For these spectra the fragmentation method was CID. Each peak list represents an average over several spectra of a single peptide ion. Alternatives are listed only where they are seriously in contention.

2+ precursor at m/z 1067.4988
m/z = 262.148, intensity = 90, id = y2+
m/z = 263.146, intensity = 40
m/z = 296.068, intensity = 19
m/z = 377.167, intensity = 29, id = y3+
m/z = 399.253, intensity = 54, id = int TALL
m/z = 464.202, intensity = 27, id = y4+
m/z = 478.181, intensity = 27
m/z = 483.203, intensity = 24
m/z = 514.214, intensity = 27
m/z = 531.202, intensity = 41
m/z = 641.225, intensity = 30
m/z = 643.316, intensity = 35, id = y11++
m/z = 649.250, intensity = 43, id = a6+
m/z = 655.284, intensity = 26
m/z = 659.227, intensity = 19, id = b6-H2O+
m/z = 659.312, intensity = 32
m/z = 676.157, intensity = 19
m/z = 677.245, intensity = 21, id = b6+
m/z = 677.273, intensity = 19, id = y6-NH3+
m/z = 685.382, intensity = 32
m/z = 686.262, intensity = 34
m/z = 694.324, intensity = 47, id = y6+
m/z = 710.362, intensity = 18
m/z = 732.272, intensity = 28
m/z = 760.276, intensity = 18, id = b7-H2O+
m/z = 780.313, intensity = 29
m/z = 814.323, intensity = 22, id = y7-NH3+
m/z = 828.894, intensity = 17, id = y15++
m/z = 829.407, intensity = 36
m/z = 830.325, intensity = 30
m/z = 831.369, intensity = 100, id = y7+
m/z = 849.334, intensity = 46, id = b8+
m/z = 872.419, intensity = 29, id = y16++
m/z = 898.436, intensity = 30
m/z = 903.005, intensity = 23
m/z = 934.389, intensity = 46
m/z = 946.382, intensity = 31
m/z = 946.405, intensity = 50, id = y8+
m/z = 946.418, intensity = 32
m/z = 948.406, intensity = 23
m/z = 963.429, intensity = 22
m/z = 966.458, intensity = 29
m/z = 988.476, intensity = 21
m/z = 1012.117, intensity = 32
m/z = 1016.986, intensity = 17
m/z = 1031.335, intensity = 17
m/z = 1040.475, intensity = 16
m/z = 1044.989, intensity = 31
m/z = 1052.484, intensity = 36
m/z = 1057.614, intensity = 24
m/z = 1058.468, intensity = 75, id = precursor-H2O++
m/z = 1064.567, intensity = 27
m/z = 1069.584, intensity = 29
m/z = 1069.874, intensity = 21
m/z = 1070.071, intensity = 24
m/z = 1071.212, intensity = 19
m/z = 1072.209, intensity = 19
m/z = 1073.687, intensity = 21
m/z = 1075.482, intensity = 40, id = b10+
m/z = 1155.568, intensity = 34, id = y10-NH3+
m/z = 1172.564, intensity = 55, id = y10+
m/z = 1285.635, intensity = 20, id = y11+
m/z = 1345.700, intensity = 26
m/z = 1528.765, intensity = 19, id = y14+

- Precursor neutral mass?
  From (m/z − 1.00728) × 2 we get 2132.983 Da.

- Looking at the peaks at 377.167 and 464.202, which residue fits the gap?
  It works out to 87.035, which fits serine (S) (residue mass 87.032).

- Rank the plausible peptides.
  ETC(+57.02)SQATALLLDHMVSDSR
Confidence: 0.99

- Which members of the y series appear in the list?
  y2, y3, y4, y6, y7, y8, y10, y11, y14, y15 and y16.

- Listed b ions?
  b6, b8 and b10.

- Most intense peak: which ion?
  m/z 831.369 = y7+; the last 7 residues (HMVSDSR), charge 1+.